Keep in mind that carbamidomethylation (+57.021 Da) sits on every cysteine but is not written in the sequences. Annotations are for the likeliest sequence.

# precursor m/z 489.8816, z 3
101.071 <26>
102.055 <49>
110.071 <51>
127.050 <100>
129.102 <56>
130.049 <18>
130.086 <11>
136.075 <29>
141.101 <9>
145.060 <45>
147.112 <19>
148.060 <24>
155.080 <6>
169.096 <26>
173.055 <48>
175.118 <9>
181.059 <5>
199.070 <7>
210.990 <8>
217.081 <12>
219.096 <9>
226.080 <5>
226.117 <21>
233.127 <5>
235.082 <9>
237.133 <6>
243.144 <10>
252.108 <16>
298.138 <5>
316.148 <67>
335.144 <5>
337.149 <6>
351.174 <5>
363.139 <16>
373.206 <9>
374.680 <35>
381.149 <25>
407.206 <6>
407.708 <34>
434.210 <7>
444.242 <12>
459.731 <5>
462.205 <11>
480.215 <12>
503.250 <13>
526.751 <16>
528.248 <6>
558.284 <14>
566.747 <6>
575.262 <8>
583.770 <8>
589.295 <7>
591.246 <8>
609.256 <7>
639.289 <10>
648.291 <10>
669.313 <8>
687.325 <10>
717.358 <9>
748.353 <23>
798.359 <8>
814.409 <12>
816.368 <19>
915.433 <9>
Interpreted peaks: 148.060 is y1 +E; 219.096 is y2 +A; 316.148 is y3 +P; 444.242 is y4 +K; 558.284 is y5 +N; 687.325 is y6 +E; 816.368 is y7 +E; 915.433 is y8 +V; 526.751 is y9 2+ +H; 583.770 is y10 2+ +N; 648.291 is y11 2+ +E; 173.055 is b2 +GD; 130.049 is y1-H2O; 298.138 is y3-H2O; 669.313 is y6-H2O; 798.359 is y7-H2O; 575.262 is y10-NH3 2+; 639.289 is y11-H2O 2+; 145.060 is a2; 351.174 is NHV internal; 363.139 is ENH-H2O internal; 381.149 is ENH internal; 480.215 is ENHV internal; 102.055 is Imm-E; 110.071 is Imm-H
Proposed peptides:
1. GDENHVEENKPAE 99%
Mods: none
Theoretical neutral mass: 1466.6274 Da
Precursor error: -3.0 ppm
Explained intensity: 46%
Protein: Failed axon connections homolog (LOC116292858, A0A6P8HM51)
Residues: 22-34
Measured neutral mass: 1466.623 Da
Specificity: one end was not made by the enzyme

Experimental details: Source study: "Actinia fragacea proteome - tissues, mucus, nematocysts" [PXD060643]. Species: Actinia fragacea. Experimental condition: extract: SDT buffer protein extract, trypsin digest. Proteolysis was carried out with trypsin. MS/MS on Q Exactive HF, fragmentation by HCD.